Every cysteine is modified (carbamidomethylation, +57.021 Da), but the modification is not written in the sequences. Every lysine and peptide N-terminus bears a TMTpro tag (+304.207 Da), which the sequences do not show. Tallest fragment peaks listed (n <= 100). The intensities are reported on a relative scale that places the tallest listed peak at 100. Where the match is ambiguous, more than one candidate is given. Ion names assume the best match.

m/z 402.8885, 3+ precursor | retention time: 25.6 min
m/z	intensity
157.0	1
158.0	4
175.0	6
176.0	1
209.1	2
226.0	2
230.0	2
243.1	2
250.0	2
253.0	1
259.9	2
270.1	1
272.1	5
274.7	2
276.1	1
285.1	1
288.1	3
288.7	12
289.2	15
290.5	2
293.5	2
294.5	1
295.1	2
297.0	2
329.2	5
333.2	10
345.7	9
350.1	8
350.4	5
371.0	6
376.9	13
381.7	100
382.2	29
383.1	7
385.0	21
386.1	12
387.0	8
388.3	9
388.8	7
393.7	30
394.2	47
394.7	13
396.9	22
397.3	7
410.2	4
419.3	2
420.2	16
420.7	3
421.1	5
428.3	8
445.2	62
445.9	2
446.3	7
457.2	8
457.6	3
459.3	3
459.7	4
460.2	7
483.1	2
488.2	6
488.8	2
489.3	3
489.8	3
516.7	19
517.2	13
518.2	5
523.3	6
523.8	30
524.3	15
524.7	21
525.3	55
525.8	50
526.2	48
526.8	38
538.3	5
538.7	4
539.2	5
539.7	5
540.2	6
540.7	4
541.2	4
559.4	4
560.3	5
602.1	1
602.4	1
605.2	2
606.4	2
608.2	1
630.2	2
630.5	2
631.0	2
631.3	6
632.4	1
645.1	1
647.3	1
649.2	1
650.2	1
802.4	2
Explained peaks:
mz,ion
175.0,y1 +R
289.2,y3 +GG
388.3,y4 +V
445.2,y5 +G
560.3,y6 +D
631.3,y7 +A
394.2,y8(2+) +R
420.2,b1 +D
288.7,b2(2+) +R
381.7,b4(2+) +AD
410.2,b5(2+) +G
459.7,b6(2+) +V
488.2,b7(2+) +G
516.7,b8(2+) +G
396.9,p-H2O(3+)
632.4,y7+i
What it could be: {"DRADGVGGR": 0.99}
Molecular formula: C42[13C]7H84N16[15N]2O17
Precursor error: -0.1 ppm
From protein: Oxygen sensor histidine kinase NreB (KY5_1706c, A0A291Q5L7)
Protein's organism: Streptomyces formicae
Observed mass: 1205.644 Da
Stretches of unproven order: none

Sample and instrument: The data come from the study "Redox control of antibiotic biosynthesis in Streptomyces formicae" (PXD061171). The sample was taken from Streptomyces formicae. Sample conditions: material: whole-cell biomass; medium: SFM agar; time: 5 days growth. Digestion protease: trypsin. Spectra from Orbitrap Eclipse, fragmentation method CID. Fragment m/z values are accurate only to about 0.5.